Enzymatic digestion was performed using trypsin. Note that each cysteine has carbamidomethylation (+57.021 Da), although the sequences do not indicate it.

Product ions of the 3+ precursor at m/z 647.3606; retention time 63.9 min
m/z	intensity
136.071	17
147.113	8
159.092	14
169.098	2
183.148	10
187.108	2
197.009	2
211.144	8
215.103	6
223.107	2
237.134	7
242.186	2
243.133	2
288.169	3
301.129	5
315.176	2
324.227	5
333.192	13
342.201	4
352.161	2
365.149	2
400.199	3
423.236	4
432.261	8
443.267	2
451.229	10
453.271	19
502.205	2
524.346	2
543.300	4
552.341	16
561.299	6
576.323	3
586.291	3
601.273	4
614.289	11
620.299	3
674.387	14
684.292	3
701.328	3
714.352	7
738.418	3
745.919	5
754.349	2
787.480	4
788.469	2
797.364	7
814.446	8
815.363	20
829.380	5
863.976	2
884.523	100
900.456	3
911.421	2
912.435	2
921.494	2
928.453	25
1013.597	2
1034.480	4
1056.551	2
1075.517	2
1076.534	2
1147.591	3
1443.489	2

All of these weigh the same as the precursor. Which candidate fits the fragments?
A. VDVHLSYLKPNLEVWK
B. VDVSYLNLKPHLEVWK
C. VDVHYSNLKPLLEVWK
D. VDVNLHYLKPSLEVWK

VDVHYSNLKPLLEVWK, listed as C. Matches among the b and y ions: 8 for A, 6 for B, 14 for C and 6 for D.

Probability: 99%
Ion assignments: 147.11 = y1; 159.09 = immonium W; 183.15 = internal PL-CO; 187.11 = a2; 211.14 = internal PL; 215.10 = b2; 237.13 = internal VH; 242.19 = internal LK; 243.13 = internal LE; 301.13 = internal HY; 324.23 = internal PLL; 333.19 = y2; 342.20 = internal LEV; 352.16 = internal DVH; 400.20 = internal VHY; 423.24 = a4; 432.26 = y3; 451.23 = b4; 453.27 = internal PLLE; 502.21 = internal HYSN; 552.34 = internal PLLEV; 561.30 = y4; 614.29 = b5; 674.39 = y5; 701.33 = b6; 738.42 = internal PLLEVW; 787.48 = y6; 797.36 = b7-H2O; 815.36 = b7; 884.52 = y7; 900.46 = a8; 911.42 = b8-NH3; 928.45 = b8; 1056.55 = b9